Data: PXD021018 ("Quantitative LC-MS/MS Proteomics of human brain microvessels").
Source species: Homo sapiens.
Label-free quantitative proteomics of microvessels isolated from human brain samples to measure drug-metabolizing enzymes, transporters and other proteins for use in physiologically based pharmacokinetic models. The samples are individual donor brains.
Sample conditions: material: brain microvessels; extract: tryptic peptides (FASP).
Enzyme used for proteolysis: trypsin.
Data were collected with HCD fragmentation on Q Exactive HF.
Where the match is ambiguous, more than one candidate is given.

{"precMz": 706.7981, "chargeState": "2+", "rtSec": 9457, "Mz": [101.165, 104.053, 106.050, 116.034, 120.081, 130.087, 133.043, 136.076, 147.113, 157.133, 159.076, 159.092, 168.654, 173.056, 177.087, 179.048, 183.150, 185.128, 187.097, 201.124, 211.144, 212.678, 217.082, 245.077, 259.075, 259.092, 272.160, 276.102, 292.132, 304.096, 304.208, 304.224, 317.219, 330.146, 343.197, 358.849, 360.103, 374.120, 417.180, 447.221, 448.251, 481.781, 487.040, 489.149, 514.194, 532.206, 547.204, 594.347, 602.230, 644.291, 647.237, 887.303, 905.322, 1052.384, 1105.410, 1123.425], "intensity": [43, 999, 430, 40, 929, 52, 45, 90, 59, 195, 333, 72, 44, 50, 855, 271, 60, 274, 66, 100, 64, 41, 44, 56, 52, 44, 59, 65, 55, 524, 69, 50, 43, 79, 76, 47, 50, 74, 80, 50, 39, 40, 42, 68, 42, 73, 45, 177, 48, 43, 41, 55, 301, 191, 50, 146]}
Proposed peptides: {"DGMLDDEEFALAS": "99%"}
Formula: C59H89N13O25S | Precursor error: +0.2 ppm | Matched intensity: 76% | Bonds covered: 10 of 12 | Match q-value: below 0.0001 | Organism: Homo sapiens | Measured neutral mass: 1411.582 Da
Annotation: 104.053 [imm. M]; 120.081 [imm. F]; 177.087 [y2]; 304.096 [b3]; 106.050 [y1]; 159.076 [y2-H2O]; 905.322 [b8]; 185.128 [internal AL]; 157.133 [internal AL-CO]; 1052.384 [b9]; 1123.425 [b10]; 417.180 [b4]; 343.197 [y4-H2O]; 374.120 [internal DEE]; 532.206 [b5]; 489.149 [internal DDEE]; 276.102 [a3]; 272.160 [y3-H2O]; 245.077 [internal DE]; 887.303 [b8-H2O]; 1105.410 [b10-H2O]; 360.103 [internal DDE]; 173.056 [b2]; 217.082 [internal DE-CO]; 259.092 [internal EE]; 514.194 [b5-H2O]; 647.237 [b6]